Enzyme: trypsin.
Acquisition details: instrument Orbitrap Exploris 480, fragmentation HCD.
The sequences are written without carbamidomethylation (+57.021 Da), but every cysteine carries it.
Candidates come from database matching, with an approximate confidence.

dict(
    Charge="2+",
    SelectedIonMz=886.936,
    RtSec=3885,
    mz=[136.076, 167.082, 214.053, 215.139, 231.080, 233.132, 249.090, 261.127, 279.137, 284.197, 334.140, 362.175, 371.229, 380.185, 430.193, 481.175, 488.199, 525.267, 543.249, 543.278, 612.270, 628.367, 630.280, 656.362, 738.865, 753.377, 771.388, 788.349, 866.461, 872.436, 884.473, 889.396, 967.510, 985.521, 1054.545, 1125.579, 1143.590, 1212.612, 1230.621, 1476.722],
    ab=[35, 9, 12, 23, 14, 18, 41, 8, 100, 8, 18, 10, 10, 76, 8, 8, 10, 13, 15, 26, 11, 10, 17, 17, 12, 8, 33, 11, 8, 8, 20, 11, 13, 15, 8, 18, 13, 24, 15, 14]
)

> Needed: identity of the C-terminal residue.
Leucine or isoleucine (L/I)

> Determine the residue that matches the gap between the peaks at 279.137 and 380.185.
The gap comes to 101.048. The residue that fits is threonine (T), residue mass 101.048.

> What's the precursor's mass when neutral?
Computed: 1771.857 Da. Method: (m/z − 1.00728) × 2.

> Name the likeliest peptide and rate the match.
LGISGDIDLTSASYTM(ox)I, probability 0.99

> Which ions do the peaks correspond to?
279.137 → y2
380.185 → y3
249.090 → internal-TM(ox)
136.076 → Y immonium
771.388 → b8
543.278 → b6
1212.612 → b13-H2O
215.139 → y2-CH4SO
884.473 → b9
1125.579 → b12-H2O
656.362 → b7
630.280 → y5
543.249 → y4
985.521 → b10
1230.621 → b13
231.080 → internal-TM(ox)-H2O
1476.722 → b15-H2O
967.510 → b10-H2O
1143.590 → b12
525.267 → b6-H2O
612.270 → y5-H2O
889.396 → y8
788.349 → y7
362.175 → y3-H2O
628.367 → a7
371.229 → b4
753.377 → b8-H2O
261.127 → y2-H2O
284.197 → b3
1054.545 → b11-H2O
866.461 → b9-H2O

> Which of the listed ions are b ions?
b3, b4, b6, b7, b8, b9, b10, b12 and b13.

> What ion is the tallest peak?
The peak at m/z 279.137 belongs to y2, i.e. the last 2 residues (MI), charge 1+.

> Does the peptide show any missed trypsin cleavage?
The peptide contains none.